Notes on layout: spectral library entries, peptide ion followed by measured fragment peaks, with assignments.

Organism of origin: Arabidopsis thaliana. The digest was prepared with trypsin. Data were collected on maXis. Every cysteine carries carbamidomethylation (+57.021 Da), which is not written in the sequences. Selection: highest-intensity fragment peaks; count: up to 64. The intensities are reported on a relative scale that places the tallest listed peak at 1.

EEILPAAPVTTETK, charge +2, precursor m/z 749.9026
BEGIN PEAKS
259.091 0.12 b2
272.168 0.04
284.125 0.03
288.116 0.04
326.168 0.12
329.180 0.04
337.189 0.05 internal PAAP
354.166 0.14 b3-18
356.218 0.04 internal EIL
360.155 0.07
369.204 0.03
372.177 0.32 b3
398.219 0.05
401.201 0.05
403.209 0.04
426.236 0.04
445.248 0.05
459.209 0.03
483.228 0.05
485.265 0.04 b4
489.271 0.03
500.275 0.03
507.778 0.07 y10^2
509.254 0.04
540.276 0.05
557.323 0.04
579.300 0.04 y5
599.298 0.04
611.304 0.05
621.311 0.04
648.359 0.04
649.324 0.10
698.341 0.03
702.830 0.03
724.380 0.03 b7
729.297 0.05
731.373 0.04
747.369 0.06
747.384 0.24
747.456 0.13
752.376 0.10
762.408 0.05
764.417 0.06
767.385 0.04
775.419 0.21 y7
785.495 0.07
795.426 0.03
812.382 0.04
846.466 0.13 y8
849.444 0.07
850.447 0.12
868.447 0.06
917.490 0.05 y9
963.522 0.10
964.538 0.04
965.470 0.04
1014.548 1.00 y10
1026.521 0.04
1092.571 0.04
1127.625 0.06 y11
1205.656 0.03
1223.707 0.04 y12-17
1267.633 0.04
1268.639 0.04
END PEAKS
ID confidence: 99%

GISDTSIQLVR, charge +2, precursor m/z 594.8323
BEGIN PEAKS
217.137 0.29
219.113 0.10
245.128 0.36
263.103 0.15
272.136 0.14
276.105 0.11
280.129 0.15
298.136 0.10
301.115 0.10
308.159 0.10
316.168 0.43
337.117 0.10
351.165 0.11
355.198 0.09
373.178 0.11
375.202 0.10
383.209 0.11
387.270 0.14 y3
389.187 0.11
391.677 0.10
392.180 0.11
411.188 0.10
412.198 0.14
455.246 0.18
459.008 0.10
477.236 0.12
493.246 0.11
498.340 0.20
515.326 0.30 y4
516.274 0.13
532.231 0.10
534.305 0.19
542.263 0.11
546.302 0.17
558.334 0.14
578.291 0.20
597.334 0.38
597.409 0.33
598.299 0.31
598.369 0.20
602.297 0.13
628.415 0.18 y5
644.374 0.09
646.341 0.13
661.331 0.13
681.306 0.10
700.301 0.16
709.434 0.66
715.444 0.56 y6
724.386 0.11
761.359 0.09
765.357 0.11
779.366 0.21
799.413 0.25
816.493 0.52 y7
824.468 0.16
878.440 0.15
886.443 0.25
900.417 0.20
931.522 0.11 y8
932.530 0.17
934.492 0.10
1002.536 0.09
1018.552 1.00 y9
END PEAKS
ID confidence: 99%

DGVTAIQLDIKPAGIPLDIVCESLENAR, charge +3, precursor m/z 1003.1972
BEGIN PEAKS
245.077 0.09
311.207 0.08
413.238 0.08
426.201 0.22 b5-18
439.253 0.12 internal IPLD
444.209 0.30 b5
489.241 0.09 y4
489.718 0.09 y8^2
539.320 0.09
557.295 0.36 b6
604.332 0.09
607.335 0.10
619.267 0.09
685.368 0.19
689.355 0.20 y6
690.344 0.09
695.405 0.10
697.366 0.09
700.383 0.11
716.345 0.09
717.305 0.08
758.376 1.00 y13^2
761.356 0.33
764.384 0.08
779.415 0.10
798.445 0.24 b8
818.395 0.07 y7
841.419 0.08
851.985 0.12 b17^2
909.506 0.08 b18^2
916.450 0.09
927.479 0.22 y17^2
931.517 0.10
932.522 0.19
943.492 0.08
966.049 0.08 b19^2
966.556 0.18 b19^2 M+1
978.430 0.32 y8
985.485 0.15
993.489 0.09
997.520 0.10 p-17^3
1000.462 0.16
1001.013 0.09
1001.447 0.11
1001.500 0.17
1016.090 0.11
1026.542 0.16 b10
1031.008 0.08
1032.007 0.08
1076.498 0.26
1106.076 0.15
1154.655 0.12 b11
1159.614 0.11
1162.118 0.08 y21^2
1179.683 0.08
1226.151 0.24 y22^2
1282.701 0.22 y23^2
1318.715 0.08
1324.694 0.12 b25^2
1405.690 0.08
1418.752 0.12
1492.825 0.41 b15
1515.745 0.35 y13
1518.755 0.09
END PEAKS
ID confidence: 99%